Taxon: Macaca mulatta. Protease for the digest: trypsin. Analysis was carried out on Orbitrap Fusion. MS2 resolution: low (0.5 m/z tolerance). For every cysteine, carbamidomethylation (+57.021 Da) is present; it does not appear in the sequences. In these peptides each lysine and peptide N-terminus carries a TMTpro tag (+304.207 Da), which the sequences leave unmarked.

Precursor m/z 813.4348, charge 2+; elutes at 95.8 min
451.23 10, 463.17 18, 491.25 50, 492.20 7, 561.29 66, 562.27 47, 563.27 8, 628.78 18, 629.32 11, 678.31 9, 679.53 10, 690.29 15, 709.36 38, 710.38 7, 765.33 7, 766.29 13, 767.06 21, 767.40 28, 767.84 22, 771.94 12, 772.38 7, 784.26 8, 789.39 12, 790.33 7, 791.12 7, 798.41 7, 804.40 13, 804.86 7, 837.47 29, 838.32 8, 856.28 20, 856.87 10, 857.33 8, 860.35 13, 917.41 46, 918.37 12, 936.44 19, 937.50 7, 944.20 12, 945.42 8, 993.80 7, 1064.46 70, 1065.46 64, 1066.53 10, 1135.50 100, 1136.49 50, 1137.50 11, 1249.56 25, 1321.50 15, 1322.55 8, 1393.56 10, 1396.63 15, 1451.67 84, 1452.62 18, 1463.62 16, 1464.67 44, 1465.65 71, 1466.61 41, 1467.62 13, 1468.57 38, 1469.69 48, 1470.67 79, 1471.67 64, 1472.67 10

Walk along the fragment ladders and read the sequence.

The uncharged mass of the precursor at m/z 813.4348 (2+) is 1624.855 Da.

y series (read from the C-terminus; start 19.018, water plus a proton):
y(n) 561.29: +542.27 = a gap, left open
y(n) 690.29: +129.00 = E
y(n) 789.39: +99.10 = V
y(n) 860.35: +70.96 = A
y(n) 917.41: +57.06 = G
y(n) 1064.46: +147.05 = F
y(n) 1135.50: +71.04 = A
The gap from the last y ion to the whole peptide (MH+) is 490.36, which corresponds to W with the terminal +304.21

b ladder, read from the N-terminal end, beginning with a proton (1.007):
b1 491.25: +490.24 = W with the terminal +304.21
b3 709.36: +218.11 = a gap that could be A + F, or A + M(+15.99), or M + S
b4 766.29: +56.93 = G
b5 837.47: +71.18 = A
b6 936.44: +98.97 = V
b(n) 1249.56: +313.12 = a gap, left open
b(n) 1451.67: +202.11 = a gap that could be A + M, or D + S, or T + T
What remains between the final b ion and the whole peptide (MH+, less water)? 156.18 = R

Between the cleavages of b 1249.56 and y 561.29, by the precursor mass: 183.98 = a gap that could be A + L/I, or P + S

Result: WAFGAVE[183.98][202.11]R, incomplete where a mass is shown.

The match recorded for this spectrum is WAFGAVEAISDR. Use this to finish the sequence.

Gap 183.98 -> AI (184.121)
Gap 202.11 -> SD (202.059)
The peptide's calculated mass is 1624.853 Da.

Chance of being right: 99%
Peak annotations:
  463.17 a1
  491.25 b1
  492.20 b1 13C
  561.29 y5
  690.29 y6
  709.36 b3
  710.38 b3 13C
  766.29 b4
  772.38 y7-NH3
  789.39 y7
  790.33 y7 13C
  804.40 precursor-H2O^2+
  837.47 b5
  838.32 b5 13C
  860.35 y8
  917.41 y9
  918.37 y9 13C
  936.44 b6
  937.50 b6 13C
  1064.46 y10
  1135.50 y11
  1249.56 b9
  1451.67 b11
  1452.62 b11 13C